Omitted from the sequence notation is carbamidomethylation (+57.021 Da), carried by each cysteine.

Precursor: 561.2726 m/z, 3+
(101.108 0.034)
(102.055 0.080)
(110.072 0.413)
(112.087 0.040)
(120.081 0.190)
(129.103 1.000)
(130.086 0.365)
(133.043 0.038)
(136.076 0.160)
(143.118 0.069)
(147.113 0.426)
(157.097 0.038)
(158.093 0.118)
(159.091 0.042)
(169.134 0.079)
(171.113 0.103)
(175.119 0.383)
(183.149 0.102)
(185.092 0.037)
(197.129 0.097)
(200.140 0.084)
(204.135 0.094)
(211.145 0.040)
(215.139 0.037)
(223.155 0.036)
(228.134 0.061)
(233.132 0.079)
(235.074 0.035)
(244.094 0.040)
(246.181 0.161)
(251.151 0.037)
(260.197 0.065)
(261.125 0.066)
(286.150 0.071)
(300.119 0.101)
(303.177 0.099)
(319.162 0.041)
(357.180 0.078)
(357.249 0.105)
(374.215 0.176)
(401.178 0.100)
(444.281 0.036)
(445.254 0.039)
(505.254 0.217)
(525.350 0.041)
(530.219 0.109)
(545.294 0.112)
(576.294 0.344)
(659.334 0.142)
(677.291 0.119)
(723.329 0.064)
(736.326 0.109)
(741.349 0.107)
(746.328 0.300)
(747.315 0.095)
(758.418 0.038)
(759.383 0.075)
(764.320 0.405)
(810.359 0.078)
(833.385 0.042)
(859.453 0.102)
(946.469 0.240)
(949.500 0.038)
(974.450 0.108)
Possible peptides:
1. AKDGAGSATLSM(ox)AMAGAR | good
Error: +2.2 ppm
Cleavages seen: 8 of 17
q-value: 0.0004
Protein match: Malate dehydrogenase (tca-15, Q7S1D6)
Residues: 233-250
Neutral mass: 1680.796 Da
Residues whose order the peaks leave open: A1-K2, D3-L10, G16-A17
Identified fragments:
y1	175.12
y3	303.18
y4	374.22
y5	505.25
y6	576.29
y7	723.33
y8	810.36
b2	200.14
y1-NH3	158.09
y3-NH3	286.15
y7-CH4SO	659.33
b9-H2O	741.35
int. DGA	244.09
imm(K)	101.11
imm(R-NH3)	112.09

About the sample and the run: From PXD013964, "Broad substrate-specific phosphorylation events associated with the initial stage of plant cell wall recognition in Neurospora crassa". Source species: Neurospora crassa. Experimental condition: strain: FGSC 2489; genotype: wild type; medium: Vogel's salts, pre-grown on 2% sucrose; treatment: D-galacturonic acid + L-rhamnose; dose: 1 mM each; time: 2 minute. Digestion of the proteins employed trypsin. Acquisition was done on Q Exactive.